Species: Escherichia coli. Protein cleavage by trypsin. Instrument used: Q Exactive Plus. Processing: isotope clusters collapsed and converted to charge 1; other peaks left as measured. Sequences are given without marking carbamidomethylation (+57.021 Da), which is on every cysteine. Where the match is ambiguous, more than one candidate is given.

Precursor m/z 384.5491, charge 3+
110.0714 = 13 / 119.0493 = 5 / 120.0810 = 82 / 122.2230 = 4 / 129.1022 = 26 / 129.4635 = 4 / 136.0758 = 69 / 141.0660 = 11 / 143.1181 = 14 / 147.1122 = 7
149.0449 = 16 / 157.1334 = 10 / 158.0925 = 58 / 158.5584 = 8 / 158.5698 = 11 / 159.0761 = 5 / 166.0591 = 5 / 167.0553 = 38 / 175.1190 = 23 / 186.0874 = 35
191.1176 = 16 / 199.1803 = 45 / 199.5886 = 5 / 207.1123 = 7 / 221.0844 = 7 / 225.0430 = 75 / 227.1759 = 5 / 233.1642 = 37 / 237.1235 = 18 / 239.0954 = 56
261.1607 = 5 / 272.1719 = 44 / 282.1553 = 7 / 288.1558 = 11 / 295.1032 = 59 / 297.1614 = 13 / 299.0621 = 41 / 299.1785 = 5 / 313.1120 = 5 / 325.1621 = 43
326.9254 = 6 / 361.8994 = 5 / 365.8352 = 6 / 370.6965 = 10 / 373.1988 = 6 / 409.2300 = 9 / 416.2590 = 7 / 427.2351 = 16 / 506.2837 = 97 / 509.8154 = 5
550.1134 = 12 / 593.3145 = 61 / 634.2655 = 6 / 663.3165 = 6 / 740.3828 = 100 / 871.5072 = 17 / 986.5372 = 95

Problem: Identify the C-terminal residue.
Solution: R, arginine.

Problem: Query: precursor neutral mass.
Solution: By the relation M = (m/z − 1.00728) × 3, M is 1150.625 Da.

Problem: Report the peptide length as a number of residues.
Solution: Number of residues: 10.

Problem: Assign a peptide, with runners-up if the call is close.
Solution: NAIIFSPHPR (99%)

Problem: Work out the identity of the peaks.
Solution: 740.3828 y6 | 506.2837 y4 | 120.0810 immonium F | 593.3145 y5 | 158.0925 a2 | 199.1803 internal II-CO | 272.1719 y2 | 233.1642 internal IF-CO | 186.0874 b2 | 175.1190 y1 | 427.2351 y7²⁺ | 110.0714 immonium H | 297.1614 y5²⁺ | 288.1558 y5-H2O²⁺ | 370.6965 y6²⁺ | 409.2300 y3 | 261.1607 internal IF | 227.1759 internal II